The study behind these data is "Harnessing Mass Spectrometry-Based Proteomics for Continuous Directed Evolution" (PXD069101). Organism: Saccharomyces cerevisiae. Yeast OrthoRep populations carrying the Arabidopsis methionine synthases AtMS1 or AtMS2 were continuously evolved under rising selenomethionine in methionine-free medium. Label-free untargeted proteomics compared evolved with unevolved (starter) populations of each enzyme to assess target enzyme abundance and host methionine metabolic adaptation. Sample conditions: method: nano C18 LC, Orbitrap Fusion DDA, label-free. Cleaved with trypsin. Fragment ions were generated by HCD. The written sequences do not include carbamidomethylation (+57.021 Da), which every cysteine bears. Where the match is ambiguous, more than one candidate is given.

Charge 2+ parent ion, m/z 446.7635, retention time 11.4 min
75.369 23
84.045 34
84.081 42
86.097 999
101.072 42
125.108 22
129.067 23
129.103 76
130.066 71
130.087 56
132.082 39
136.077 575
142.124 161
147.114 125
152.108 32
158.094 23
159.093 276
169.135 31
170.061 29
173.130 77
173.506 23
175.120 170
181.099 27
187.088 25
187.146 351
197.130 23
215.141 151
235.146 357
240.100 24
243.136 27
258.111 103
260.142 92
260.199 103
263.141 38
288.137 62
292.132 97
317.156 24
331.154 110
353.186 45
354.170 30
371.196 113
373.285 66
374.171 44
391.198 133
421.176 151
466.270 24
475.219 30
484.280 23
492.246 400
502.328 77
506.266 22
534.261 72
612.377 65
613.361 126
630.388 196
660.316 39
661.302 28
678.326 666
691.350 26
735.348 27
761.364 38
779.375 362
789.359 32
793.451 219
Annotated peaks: immonium L/I (86.097), immonium Y (136.077), a2 (235.146), y6 (793.451), y5 (630.388), internal YQE (421.176), internal EI-CO (215.141), b3 (391.198), y5-NH3 (613.361), y1 (147.114), internal QEI (371.196), internal QE (258.111), y2 (260.199), internal YQ (292.132), y4 (502.328), y1-H2O (129.103), internal YQEI (534.261), y3 (373.285), y5-H2O (612.377), y1-NH3 (130.087), internal QEI-H2O (353.186), b3-NH3 (374.171), immonium K-NH3 (84.081), immonium Q (101.072), b2 (263.141), immonium E-H2O (84.045), internal EI (243.136), internal QE-H2O (240.100), internal QEII (484.280)
Top candidate: VYQEIIK
Confidence: 99%
PTMs: none
Formula: C42H69N9O12
Matched intensity: 55%
Bond coverage: 6 of 6
Protein match: Sulfate adenylyltransferase (MET3, P08536)
Residues: 241-247
Protein's organism: Saccharomyces cerevisiae
Residues the ladder does not order: none